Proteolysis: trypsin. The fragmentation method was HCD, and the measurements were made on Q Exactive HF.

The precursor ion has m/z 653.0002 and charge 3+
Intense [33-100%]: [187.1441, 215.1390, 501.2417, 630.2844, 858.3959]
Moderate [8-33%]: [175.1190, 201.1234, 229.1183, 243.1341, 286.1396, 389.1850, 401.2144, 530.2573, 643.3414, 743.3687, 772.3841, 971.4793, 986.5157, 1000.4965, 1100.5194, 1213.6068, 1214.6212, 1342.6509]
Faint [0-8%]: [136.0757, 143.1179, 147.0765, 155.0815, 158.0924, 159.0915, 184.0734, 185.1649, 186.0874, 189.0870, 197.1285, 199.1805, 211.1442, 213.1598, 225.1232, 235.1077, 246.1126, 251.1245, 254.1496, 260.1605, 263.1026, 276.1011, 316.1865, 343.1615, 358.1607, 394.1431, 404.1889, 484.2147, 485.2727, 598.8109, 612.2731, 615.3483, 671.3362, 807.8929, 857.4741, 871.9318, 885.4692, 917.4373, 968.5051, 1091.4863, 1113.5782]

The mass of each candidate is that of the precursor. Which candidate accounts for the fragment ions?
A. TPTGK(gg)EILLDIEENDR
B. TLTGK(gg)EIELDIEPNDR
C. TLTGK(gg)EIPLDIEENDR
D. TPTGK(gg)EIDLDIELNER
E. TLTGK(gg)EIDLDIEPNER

The answer is B. Per candidate, the matched b and y ions number 2 for A, 18 for B, 10 for C, 1 for D and 9 for E.

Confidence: 0.99
Peak labels: 175.12 y1; 404.19 y3; 501.24 y4; 251.12 y4²⁺; 630.28 y5; 743.37 y6; 858.40 y7; 971.48 y8; 1100.52 y9; 1213.61 y10; 1342.65 y11; 871.93 y14²⁺; 215.14 b2; 316.19 b3; 615.35 b5; 857.47 b7; 986.52 b8; 1214.62 b10; 158.09 y1-NH3; 484.21 y4-NH3; 612.27 y5-H2O; 197.13 b2-H2O; 968.51 b8-H2O; 598.81 b10-H2O²⁺; 187.14 a2; 201.12 LD-CO internal; 225.12 EI-H2O internal; 229.12 LD internal; 243.13 EI internal; 358.16 ELD internal; 401.21 TGK(gg) internal; 485.27 K(gg)EI internal; 530.26 TGK(gg)E internal